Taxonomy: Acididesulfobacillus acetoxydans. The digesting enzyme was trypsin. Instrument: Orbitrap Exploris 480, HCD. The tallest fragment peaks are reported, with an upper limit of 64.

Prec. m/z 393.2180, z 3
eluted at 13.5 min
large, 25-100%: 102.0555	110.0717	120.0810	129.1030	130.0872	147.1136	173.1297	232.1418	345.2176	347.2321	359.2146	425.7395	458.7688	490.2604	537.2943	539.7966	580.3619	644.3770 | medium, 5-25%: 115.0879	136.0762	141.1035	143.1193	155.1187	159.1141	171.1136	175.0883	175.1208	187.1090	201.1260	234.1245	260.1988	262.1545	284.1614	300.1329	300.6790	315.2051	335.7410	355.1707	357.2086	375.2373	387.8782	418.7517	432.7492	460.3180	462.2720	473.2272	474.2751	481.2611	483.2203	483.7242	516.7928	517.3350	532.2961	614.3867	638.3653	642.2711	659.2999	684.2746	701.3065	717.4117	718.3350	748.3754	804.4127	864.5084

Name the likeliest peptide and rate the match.
NFRNEGISIK [99%]

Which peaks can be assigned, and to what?
102.0555 immonium E, 120.0810 immonium F, 129.1030 y1-18, 130.0872 y1-17, 147.1136 y1, 234.1245 a2, 260.1988 y2, 347.2321 y3, 458.7688 y8^2+, 460.3180 y4, 517.3350 y5, 532.2961 y9^2+, 701.3065 b6-17, 718.3350 b6

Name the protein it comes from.
Lysine--tRNA ligase (lysS, A0A8S0W1U6), residues 243 to 252.